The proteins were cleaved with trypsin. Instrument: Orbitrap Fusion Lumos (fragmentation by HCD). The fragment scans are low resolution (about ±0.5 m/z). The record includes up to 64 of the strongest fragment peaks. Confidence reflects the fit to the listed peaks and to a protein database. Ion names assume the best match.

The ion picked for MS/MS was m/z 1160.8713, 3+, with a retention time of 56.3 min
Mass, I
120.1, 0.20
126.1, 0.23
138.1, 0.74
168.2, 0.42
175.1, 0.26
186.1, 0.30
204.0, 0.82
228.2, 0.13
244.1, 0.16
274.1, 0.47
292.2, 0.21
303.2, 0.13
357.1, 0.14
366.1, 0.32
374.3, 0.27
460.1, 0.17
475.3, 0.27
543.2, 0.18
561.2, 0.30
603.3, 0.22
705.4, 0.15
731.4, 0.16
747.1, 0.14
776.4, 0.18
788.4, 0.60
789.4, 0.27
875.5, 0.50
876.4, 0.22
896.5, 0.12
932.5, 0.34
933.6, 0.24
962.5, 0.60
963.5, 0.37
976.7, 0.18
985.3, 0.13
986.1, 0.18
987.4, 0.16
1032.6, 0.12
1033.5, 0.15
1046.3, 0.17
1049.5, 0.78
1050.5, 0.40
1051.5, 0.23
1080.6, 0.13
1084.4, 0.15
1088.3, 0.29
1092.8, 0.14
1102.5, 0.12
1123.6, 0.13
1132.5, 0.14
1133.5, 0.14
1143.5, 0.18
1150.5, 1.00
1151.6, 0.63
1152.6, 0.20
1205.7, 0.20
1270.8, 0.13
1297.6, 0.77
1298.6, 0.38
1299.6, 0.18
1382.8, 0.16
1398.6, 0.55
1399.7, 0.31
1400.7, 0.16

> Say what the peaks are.
175.1 -> y(1); 303.2 -> y(2); 374.3 -> y(3); 475.3 -> y(4); 603.3 -> y(5); 731.4 -> y(6); 366.1 -> y(6)++; 788.4 -> y(7); 875.5 -> y(8); 962.5 -> y(9); 1049.5 -> y(10); 1150.5 -> y(11); 1297.6 -> y(12); 1398.6 -> y(13); 357.1 -> b(4); 460.1 -> b(5); 561.2 -> b(6); 987.4 -> b(11); 1102.5 -> b(12); 747.1 -> b(16)++; 985.3 -> b(21)++; 1132.5 -> y(11)-H2O; 1133.5 -> y(11)-NH3; 543.2 -> b(6)-H2O; 120.1 -> immonium F; 789.4 -> y(7) isotope; 876.4 -> y(8) isotope; 963.5 -> y(9) isotope; 1050.5 -> y(10) isotope; 1151.6 -> y(11) isotope; 1298.6 -> y(12) isotope; 1399.7 -> y(13) isotope

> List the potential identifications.
ADIGCTPGSGKDYAGVFSDAGLTFTSSSGQQTAQR
Probability: 0.99